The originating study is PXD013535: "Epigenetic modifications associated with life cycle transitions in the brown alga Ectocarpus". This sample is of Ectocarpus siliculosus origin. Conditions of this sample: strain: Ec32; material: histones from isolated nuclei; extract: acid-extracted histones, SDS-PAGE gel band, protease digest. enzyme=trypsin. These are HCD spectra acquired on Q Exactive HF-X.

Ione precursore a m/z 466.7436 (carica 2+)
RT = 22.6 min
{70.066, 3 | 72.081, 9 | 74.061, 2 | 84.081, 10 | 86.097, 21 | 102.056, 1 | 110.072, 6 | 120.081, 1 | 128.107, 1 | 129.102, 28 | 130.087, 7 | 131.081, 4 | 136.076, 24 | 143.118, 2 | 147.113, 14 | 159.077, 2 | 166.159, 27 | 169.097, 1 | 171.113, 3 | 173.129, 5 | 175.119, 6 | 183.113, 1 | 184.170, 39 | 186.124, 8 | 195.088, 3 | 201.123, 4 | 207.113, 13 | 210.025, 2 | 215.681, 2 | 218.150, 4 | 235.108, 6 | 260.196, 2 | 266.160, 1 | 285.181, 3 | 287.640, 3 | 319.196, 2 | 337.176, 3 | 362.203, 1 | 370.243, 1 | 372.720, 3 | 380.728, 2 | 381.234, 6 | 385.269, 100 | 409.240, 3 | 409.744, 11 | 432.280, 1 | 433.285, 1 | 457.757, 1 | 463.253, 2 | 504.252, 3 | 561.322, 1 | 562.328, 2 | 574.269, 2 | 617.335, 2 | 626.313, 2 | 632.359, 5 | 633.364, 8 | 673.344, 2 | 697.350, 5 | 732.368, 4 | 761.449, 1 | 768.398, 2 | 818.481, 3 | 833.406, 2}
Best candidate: VTDLNTNR
Match probability: 0.90
Modifications: none
Elemental formula: C37H65N13O15
Precursor error: +0.4 ppm
Matched intensity: 13%
Cleavages seen: 5 of 7
Protein match: Flavin-binding monooxygenase-like subfamily (Esi_0018_0025, D7FNG3)
Organism: Ectocarpus siliculosus
Order not fixed by the main ion series: N5-N7
Fragment assignments:
ion	m/z
imm L/I	86.097
imm V	72.081
y1	175.119
a2	173.129
y6	732.368
b2	201.123
y4	504.252
y5	617.335
imm T	74.061
y7	833.406
b6-H2O	626.313
b2-H2O	183.113